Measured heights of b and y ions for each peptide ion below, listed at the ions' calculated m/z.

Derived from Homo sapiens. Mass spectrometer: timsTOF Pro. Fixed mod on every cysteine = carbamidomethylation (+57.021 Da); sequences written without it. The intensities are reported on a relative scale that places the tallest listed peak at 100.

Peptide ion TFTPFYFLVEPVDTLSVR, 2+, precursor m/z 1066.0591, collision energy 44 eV
1684.895 / 28 = y14
1374.763 / 14 = y12
1245.619 / 24 = b10
1116.576 / 28 = b9
1114.610 / 100 = y10
1017.508 / 30 = b8
1015.542 / 55 = y9
904.424 / 25 = b7
886.499 / 43 = y8
757.356 / 36 = b6
690.378 / 29 = y6
594.292 / 28 = b5
249.123 / 18 = b2

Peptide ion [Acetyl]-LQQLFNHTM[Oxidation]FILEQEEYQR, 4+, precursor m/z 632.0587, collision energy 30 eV
1094.511 / 44 = y8
981.427 / 49 = y7
852.385 / 23 = y6
751.353 / 50 = y11++
724.326 / 100 = y5
595.283 / 48 = y4
547.759 / 59 = y8++
466.241 / 46 = y3
303.178 / 47 = y2

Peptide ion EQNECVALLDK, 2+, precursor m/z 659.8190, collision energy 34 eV
1061.530 / 74 = y9
947.487 / 49 = y8
818.444 / 79 = y7
658.413 / 55 = y6
559.345 / 80 = y5
488.308 / 88 = y4
375.224 / 100 = y3
262.140 / 88 = y2

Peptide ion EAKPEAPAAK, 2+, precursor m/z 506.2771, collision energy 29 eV
811.467 / 36 = y8
683.372 / 100 = y7
457.277 / 58 = y5
386.240 / 68 = y4
329.182 / 66 = b3
218.150 / 81 = y2

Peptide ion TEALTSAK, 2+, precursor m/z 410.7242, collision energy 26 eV
719.393 / 36 = y7
674.336 / 57 = b7
590.351 / 93 = y6
519.314 / 52 = y5
406.230 / 38 = y4
305.182 / 100 = y3

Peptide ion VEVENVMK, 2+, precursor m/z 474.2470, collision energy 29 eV
848.418 / 64 = y7
801.381 / 48 = b7
719.376 / 100 = y6
670.341 / 75 = b6
620.307 / 52 = y5
571.272 / 47 = b5
491.265 / 54 = y4
377.222 / 45 = y3

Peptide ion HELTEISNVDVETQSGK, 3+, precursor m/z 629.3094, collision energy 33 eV
1163.554 / 22 = y11
1138.537 / 4 = b10
1076.522 / 17 = y10
1023.511 / 9 = b9
962.479 / 22 = y9
924.442 / 36 = b8
863.411 / 60 = y8
810.410 / 29 = y15++
810.399 / 15 = b7
748.384 / 42 = y7
723.367 / 32 = b6
649.315 / 77 = y6
610.283 / 100 = b5
582.281 / 15 = y11++
520.273 / 41 = y5
512.259 / 20 = b9++
481.241 / 15 = b4
419.225 / 21 = y4
405.703 / 40 = b7++
380.193 / 20 = b3
362.187 / 38 = b6++
305.645 / 4 = b5++
291.166 / 17 = y3
267.109 / 11 = b2

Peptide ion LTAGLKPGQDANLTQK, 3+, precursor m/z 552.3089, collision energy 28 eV
1071.543 / 67 = y10
974.490 / 75 = y9
917.469 / 38 = y8
789.410 / 65 = y7
771.418 / 60 = y15++
720.894 / 88 = y14++
685.375 / 56 = y13++
674.383 / 56 = y6
603.346 / 100 = y5
600.323 / 67 = y11++
489.303 / 32 = y4

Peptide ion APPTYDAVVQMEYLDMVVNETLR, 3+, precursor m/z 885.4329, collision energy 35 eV
1578.751 / 29 = b14
1465.667 / 18 = b13
1302.604 / 19 = b12
1076.541 / 31 = y9
1042.520 / 35 = b10
961.514 / 23 = y8
920.453 / 32 = y15++
914.462 / 55 = b9
830.473 / 44 = y7
815.393 / 24 = b8
731.405 / 48 = y6
645.288 / 24 = b6
632.336 / 31 = y5
530.261 / 27 = b5
518.293 / 100 = y4
481.260 / 45 = y8++
288.203 / 37 = y2